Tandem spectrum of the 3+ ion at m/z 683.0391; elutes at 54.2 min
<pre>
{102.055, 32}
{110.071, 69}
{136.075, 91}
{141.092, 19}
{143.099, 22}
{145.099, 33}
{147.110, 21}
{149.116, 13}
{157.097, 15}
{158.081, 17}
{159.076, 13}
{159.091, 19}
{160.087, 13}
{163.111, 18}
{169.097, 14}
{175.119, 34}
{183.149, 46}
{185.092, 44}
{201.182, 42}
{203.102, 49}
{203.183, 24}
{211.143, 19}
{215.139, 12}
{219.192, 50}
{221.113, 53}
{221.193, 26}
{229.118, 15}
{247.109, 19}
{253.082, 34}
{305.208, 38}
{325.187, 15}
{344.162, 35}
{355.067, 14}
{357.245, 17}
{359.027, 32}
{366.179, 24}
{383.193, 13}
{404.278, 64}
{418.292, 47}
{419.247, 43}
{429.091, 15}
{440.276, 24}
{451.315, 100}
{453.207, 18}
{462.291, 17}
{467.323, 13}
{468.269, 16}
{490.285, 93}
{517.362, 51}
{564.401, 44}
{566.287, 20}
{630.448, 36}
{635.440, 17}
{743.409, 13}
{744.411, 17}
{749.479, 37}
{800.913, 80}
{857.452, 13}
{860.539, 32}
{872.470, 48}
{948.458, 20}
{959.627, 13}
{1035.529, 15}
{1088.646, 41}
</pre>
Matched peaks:
- 221.113: y2+
- 419.247: b1+
- 490.285: b2+
- 872.470: b6+
- 1035.529: b7+
- 743.409: b11++
- 800.913: b12++
- 857.452: b13++
- 102.055: y1-H2O+
- 203.102: y2-H2O+
- 462.291: a2+
- 453.207: internal SIHD
- 110.071: H immonium
- 136.075: Y immonium
- 305.208: whole tag
Ranking:
1. [+304.2054]-NAPLGDYLSIHDLITT - likely
Precursor neutral mass: 2046.095 Da

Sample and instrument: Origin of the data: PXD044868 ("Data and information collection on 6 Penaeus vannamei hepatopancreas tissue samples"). Species of origin: Penaeus vannamei. Sample conditions: material: hepatopancreas; treatment: white spot syndrome virus infection; time: 12 h post infection. Protease for the digest: trypsin. The mass spectrometer used for acquisition was Q Exactive HF.